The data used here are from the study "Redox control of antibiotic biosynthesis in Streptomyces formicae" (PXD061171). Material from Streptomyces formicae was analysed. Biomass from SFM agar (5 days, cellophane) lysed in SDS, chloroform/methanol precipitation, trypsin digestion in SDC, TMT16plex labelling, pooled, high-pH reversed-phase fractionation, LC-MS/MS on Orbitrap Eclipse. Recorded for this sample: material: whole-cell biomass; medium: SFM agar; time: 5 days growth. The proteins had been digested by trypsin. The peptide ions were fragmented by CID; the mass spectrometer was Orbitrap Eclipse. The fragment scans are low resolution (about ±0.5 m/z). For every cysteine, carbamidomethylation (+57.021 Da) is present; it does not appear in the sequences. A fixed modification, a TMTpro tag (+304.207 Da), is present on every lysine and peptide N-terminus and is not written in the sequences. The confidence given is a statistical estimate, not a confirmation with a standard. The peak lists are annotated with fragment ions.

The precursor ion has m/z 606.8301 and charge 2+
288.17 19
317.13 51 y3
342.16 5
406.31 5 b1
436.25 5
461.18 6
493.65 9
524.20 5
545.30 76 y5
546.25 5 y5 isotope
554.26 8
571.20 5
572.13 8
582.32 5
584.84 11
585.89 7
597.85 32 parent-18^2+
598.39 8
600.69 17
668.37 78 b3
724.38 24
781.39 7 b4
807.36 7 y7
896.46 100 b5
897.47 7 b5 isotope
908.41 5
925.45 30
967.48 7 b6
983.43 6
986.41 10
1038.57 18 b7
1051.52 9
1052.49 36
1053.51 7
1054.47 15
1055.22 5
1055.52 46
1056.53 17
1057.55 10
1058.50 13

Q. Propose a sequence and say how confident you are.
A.
* TFDIDAAR [0.99]

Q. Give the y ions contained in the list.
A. y3, y5 and y7.